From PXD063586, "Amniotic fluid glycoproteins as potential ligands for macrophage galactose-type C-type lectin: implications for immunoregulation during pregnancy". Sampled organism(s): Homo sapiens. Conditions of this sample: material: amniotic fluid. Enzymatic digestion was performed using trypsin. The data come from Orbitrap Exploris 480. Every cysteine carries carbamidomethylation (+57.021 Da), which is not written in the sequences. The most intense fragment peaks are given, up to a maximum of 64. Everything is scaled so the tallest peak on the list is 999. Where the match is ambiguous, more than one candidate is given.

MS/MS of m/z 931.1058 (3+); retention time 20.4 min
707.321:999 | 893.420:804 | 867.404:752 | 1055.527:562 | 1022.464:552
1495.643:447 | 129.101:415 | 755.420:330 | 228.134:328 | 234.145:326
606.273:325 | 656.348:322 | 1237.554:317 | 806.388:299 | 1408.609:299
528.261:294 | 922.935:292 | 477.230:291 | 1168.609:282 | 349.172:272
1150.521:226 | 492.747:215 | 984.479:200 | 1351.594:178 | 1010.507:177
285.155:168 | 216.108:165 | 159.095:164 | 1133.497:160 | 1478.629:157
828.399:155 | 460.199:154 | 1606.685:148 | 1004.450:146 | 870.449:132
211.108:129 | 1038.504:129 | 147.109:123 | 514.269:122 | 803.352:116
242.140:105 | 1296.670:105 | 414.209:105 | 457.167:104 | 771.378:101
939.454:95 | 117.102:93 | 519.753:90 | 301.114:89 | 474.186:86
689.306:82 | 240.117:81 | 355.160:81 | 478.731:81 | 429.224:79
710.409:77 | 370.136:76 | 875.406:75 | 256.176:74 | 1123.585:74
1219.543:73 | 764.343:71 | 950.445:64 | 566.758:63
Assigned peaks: [(129.10, "y1-H2O"), (211.11, "b2-NH3"), (228.13, "b2"), (234.15, "y2"), (301.11, "internal DNA"), (349.17, "y3"), (414.21, "b3"), (460.20, "y4-NH3"), (474.19, "internal TEQD"), (477.23, "y4"), (492.75, "b7(2+)"), (519.75, "b8-NH3(2+)"), (528.26, "b8(2+)"), (566.76, "y10-H2O(2+)"), (606.27, "y5"), (689.31, "y6-H2O"), (707.32, "y6"), (803.35, "y15-H2O(2+)"), (806.39, "y7"), (875.41, "y8-H2O"), (893.42, "y8"), (984.48, "b7"), (1004.45, "y9-H2O"), (1022.46, "y9"), (1133.50, "y10-NH3"), (1150.52, "y10"), (1168.61, "b9"), (1219.54, "y11-H2O"), (1237.55, "y11"), (1296.67, "b10"), (1351.59, "y12"), (1408.61, "y13"), (1478.63, "y14-NH3"), (1495.64, "y14"), (1606.69, "y15-NH3")]
Best candidate: VQWK[Glutaryl]VDNALQSGNSQESVTEQDSK
Chance of being right: 0.90
Mods: glutarylation on K4
Elemental formula: C116H183N33O47
Share of listed intensity explained: 65%